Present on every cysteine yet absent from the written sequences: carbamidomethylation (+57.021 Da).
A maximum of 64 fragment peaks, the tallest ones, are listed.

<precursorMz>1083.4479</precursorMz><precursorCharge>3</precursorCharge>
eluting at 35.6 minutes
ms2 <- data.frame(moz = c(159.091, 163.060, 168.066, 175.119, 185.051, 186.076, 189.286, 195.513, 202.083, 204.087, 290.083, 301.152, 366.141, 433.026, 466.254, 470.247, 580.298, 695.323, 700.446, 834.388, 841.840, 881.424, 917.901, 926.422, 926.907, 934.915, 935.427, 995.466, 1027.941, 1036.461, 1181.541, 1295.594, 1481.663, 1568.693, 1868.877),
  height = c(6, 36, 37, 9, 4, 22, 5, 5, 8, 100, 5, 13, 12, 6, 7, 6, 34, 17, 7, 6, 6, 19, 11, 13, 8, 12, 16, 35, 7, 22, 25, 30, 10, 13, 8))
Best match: SN[Glycan:HexNAc2Hex6]VSWNWNSVDNGPHR isolated at M+1
Posterior probability: 90%
Close rivals: none close
PTMs: an N-glycan of composition HexNAc2Hex6 on N2 | Calculated mass: 3246.3107 Da | Explained intensity: 75% | Bond coverage: 11 of 15 | Neutral mass: 3247.322 Da (M+1 peak) | Residues the ladder does not order: S1-N2, S9-V10, G13-H15
Explained peaks: 204.087: ox HexNAc, 168.066: ox HexNAc-2H2O, 995.466: y9, 580.298: y5, 1295.594: y11, 1181.541: y10, 186.076: ox HexNAc-H2O, 1036.461: Y1++, 881.424: y8, 695.323: y6, 1568.693: y13, 301.152: b3, 934.915: Y0++, 366.141: ox HexHexNAc, 1481.663: y12, 175.119: y1, 202.083: b2, 466.254: y4, 834.388: y14++, 159.091: imm(W)

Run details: Sample details: organism: Pseudodiploria clivosa; material: coral nubbin (tissue with skeleton). Proteins were cut into peptides with trypsin. The mass spectrometer used for acquisition was Orbitrap Fusion Lumos.